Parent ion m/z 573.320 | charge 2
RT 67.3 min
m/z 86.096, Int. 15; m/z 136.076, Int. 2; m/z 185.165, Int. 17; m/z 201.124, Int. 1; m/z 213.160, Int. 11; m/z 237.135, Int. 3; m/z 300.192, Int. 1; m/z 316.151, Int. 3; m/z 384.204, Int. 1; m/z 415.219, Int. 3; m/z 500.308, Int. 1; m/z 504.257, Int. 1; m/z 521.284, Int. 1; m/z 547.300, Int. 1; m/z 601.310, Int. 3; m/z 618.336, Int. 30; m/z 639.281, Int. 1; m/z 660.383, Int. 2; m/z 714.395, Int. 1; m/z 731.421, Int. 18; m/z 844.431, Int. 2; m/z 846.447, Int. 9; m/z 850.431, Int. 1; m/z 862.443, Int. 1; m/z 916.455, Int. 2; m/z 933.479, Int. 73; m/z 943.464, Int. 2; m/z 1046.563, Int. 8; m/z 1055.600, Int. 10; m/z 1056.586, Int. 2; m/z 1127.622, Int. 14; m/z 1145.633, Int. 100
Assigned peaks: 86.096: Imm-L/I | 185.165: a2+ | 201.124: internal LS | 213.160: b2+ | 300.192: b3+ | 316.151: internal LSD | 415.219: b4+ | 504.257: y4-NH3+ | 521.284: y4+ | 601.310: y5-NH3+ | 618.336: y5+ | 714.395: y6-NH3+ | 731.421: y6+ | 846.447: y7+ | 916.455: y8-NH3+ | 933.479: y8+ | 1046.563: y9+ | 1056.586: b9+ | 1145.633: parent+
Best hit: VLSDLPRFQA
Reliability: firm
Monoisotopic mass: 1144.6241 Da
Share of listed intensity explained: 87%
Cleavages seen: 7 of 9
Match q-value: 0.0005
Source protein: Proline-rich protein 5-like (PRR5L, Q6MZQ0)
Location: 31-40
Taxon: Homo sapiens
Precursor neutral mass: 1144.625 Da

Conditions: The specimen is from Homo sapiens. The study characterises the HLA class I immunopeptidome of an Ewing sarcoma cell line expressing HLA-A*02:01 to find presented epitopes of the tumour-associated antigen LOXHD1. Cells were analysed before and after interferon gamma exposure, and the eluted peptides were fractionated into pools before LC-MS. Experimental condition: run type: fraction series; strain: SK-N-MC expressing HLA-A*02:01; material: cells; health: Ewing sarcoma; treatment: untreated; extract: HLA class I peptides (bb7.2 immunoprecipitation); fraction: 2. No protease digestion was performed before the peptides were measured. Spectra from Orbitrap Fusion.